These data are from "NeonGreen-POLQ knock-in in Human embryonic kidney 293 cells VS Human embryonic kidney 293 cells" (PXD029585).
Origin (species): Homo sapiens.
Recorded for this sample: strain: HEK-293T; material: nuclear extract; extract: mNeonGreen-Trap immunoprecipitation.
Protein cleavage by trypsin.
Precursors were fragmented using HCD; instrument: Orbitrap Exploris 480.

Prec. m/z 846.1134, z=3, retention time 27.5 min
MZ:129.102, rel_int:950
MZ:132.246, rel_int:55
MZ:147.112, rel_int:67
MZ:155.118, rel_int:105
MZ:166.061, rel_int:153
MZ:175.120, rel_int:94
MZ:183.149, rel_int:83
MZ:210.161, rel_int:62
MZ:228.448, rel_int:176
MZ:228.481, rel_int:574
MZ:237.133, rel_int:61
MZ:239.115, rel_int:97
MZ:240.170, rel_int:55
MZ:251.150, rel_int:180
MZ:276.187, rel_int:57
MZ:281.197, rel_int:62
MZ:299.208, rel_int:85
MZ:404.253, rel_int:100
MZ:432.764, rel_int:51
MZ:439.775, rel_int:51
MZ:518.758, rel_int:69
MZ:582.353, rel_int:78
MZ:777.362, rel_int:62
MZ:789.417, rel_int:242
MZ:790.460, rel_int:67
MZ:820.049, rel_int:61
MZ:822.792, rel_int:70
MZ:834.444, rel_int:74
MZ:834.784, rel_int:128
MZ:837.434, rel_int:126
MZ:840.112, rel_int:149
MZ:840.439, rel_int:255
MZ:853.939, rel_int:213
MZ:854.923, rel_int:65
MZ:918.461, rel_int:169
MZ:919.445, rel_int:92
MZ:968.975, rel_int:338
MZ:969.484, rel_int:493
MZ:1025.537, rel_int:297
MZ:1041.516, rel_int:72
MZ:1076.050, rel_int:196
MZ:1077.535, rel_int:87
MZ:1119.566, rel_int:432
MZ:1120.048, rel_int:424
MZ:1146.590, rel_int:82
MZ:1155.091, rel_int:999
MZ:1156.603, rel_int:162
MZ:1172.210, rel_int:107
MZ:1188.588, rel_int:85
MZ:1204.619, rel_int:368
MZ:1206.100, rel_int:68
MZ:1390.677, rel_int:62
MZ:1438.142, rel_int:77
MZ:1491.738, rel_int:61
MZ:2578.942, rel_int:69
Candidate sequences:
  KVASTLTEEGGGGGGGGGSVAPKPPRGR	fairly confident
Molecular formula: C105H178N36O37
Calculated mass: 2535.3154 Da
Precursor error: +1.2 ppm
Explained intensity: 50%
Bond coverage: 13 of 27
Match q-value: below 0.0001
Protein match: Zinc finger protein 384 (ZNF384, Q8TF68)
Order not fixed by the main ion series: G10-V20, P22-K23, P24-G27
Fragment annotation:
MZ:129.102, rel_int:950, ion:?
MZ:132.246, rel_int:55, ion:?
MZ:147.112, rel_int:67, ion:?
MZ:155.118, rel_int:105, ion:?
MZ:166.061, rel_int:153, ion:?
MZ:175.120, rel_int:94, ion:y1
MZ:183.149, rel_int:83, ion:?
MZ:210.161, rel_int:62, ion:b2-H2O
MZ:228.448, rel_int:176, ion:?
MZ:228.481, rel_int:574, ion:?
MZ:237.133, rel_int:61, ion:?
MZ:239.115, rel_int:97, ion:?
MZ:240.170, rel_int:55, ion:?
MZ:251.150, rel_int:180, ion:?
MZ:276.187, rel_int:57, ion:?
MZ:281.197, rel_int:62, ion:b3-H2O
MZ:299.208, rel_int:85, ion:b3
MZ:404.253, rel_int:100, ion:y7++
MZ:432.764, rel_int:51, ion:?
MZ:439.775, rel_int:51, ion:y8++
MZ:518.758, rel_int:69, ion:?
MZ:582.353, rel_int:78, ion:y5
MZ:777.362, rel_int:62, ion:?
MZ:789.417, rel_int:242, ion:y19++
MZ:790.460, rel_int:67, ion:y7-NH3
MZ:820.049, rel_int:61, ion:?
MZ:822.792, rel_int:70, ion:?
MZ:834.444, rel_int:74, ion:?
MZ:834.784, rel_int:128, ion:?
MZ:837.434, rel_int:126, ion:?
MZ:840.112, rel_int:149, ion:precursor-H2O+++
MZ:840.439, rel_int:255, ion:precursor-NH3+++
MZ:853.939, rel_int:213, ion:y20++
MZ:854.923, rel_int:65, ion:?
MZ:918.461, rel_int:169, ion:y21++
MZ:919.445, rel_int:92, ion:?
MZ:968.975, rel_int:338, ion:y22++
MZ:969.484, rel_int:493, ion:b23-NH3++
MZ:1025.537, rel_int:297, ion:y23++
MZ:1041.516, rel_int:72, ion:?
MZ:1076.050, rel_int:196, ion:y24++
MZ:1077.535, rel_int:87, ion:?
MZ:1119.566, rel_int:432, ion:y25++
MZ:1120.048, rel_int:424, ion:?
MZ:1146.590, rel_int:82, ion:?
MZ:1155.091, rel_int:999, ion:y26++
MZ:1156.603, rel_int:162, ion:?
MZ:1172.210, rel_int:107, ion:?
MZ:1188.588, rel_int:85, ion:?
MZ:1204.619, rel_int:368, ion:y27++
MZ:1206.100, rel_int:68, ion:?
MZ:1390.677, rel_int:62, ion:?
MZ:1438.142, rel_int:77, ion:?
MZ:1491.738, rel_int:61, ion:?
MZ:2578.942, rel_int:69, ion:?